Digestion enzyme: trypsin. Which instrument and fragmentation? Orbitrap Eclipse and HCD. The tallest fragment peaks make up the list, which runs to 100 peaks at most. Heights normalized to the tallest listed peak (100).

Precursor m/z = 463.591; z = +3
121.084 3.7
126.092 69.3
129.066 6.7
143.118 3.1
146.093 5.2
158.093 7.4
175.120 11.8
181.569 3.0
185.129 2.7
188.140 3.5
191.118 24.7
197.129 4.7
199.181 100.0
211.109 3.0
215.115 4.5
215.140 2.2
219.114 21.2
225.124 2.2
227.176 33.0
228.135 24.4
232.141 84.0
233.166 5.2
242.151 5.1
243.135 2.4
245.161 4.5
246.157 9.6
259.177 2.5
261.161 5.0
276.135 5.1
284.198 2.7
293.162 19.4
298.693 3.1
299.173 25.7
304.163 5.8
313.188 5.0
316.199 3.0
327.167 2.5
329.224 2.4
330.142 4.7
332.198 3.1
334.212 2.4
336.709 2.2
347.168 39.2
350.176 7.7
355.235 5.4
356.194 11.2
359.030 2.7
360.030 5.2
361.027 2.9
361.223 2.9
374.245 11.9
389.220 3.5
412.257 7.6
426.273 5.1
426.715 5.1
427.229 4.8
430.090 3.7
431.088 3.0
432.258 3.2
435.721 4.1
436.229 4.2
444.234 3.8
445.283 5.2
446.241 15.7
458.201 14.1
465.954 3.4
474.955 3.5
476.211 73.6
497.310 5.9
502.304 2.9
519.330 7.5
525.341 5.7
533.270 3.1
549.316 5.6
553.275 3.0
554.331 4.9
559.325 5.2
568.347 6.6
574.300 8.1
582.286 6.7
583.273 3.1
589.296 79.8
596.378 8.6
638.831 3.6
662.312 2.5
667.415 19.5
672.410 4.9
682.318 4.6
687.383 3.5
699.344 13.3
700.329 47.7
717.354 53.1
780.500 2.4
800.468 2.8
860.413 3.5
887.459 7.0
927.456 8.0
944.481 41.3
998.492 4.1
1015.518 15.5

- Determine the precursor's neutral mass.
  Neutral mass: 1387.751 Da; formula: (m/z − 1.00728) × 3.

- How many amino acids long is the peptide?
  The peptide has 12 residues.

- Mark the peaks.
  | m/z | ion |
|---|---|
| 175.12 | y1 +R |
| 232.14 | y2 +G |
| 347.17 | y3 +D |
| 476.21 | y4 +E |
| 589.30 | y5 +L |
| 717.35 | y6 +Q |
| 887.46 | y7 +K[Acetyl] |
| 444.23 | y7 2+ |
| 944.48 | y8 +G |
| 1015.52 | y9 +A |
| 227.18 | b2 +LI |
| 374.25 | b3 +F |
| 445.28 | b4 +A |
| 502.30 | b5 +G |
| 672.41 | b6 +K[Acetyl] |
| 336.71 | b6 2+ |
| 800.47 | b7 +Q |
| 158.09 | y1-NH3 |
| 215.12 | y2-NH3 |
| 330.14 | y3-NH3 |
| 458.20 | y4-H2O |
| 699.34 | y6-H2O |
| 700.33 | y6-NH3 |
| 350.18 | y6-H2O 2+ |
| 435.72 | y7-NH3 2+ |
| 927.46 | y8-NH3 |
| 998.49 | y9-NH3 |
| 199.18 | a2 |
| 129.07 | int AG |
| 191.12 | int FA-CO |
| 215.14 | int LE-CO |
| 219.11 | int FA |
| 225.12 | int LE-H2O |
| 228.14 | int GK[Acetyl] |
| 233.17 | int IF-CO |
| 242.15 | int QL |
| 243.14 | int LE |
| 261.16 | int IF |
| 276.14 | int FAG |
| 299.17 | int K[Acetyl]Q |
| 332.20 | int IFA |
| 356.19 | int GK[Acetyl]Q |
| 389.22 | int IFAG |
| 412.26 | int K[Acetyl]QL |
| 427.23 | int AGK[Acetyl]Q |
| 446.24 | int FAGK[Acetyl] |
| 126.09 | immonium K(ac)-NH3 |
| 143.12 | immonium K(ac) |

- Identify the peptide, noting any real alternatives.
  LIFAGK[Acetyl]QLEDGR 99%

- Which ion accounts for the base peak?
  The signal at m/z 199.181 is annotated a2: the first 2 residues (LI), charge 1+, minus CO.

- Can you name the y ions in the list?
  y1, y2, y3, y4, y5, y6, y7, y8 and y9.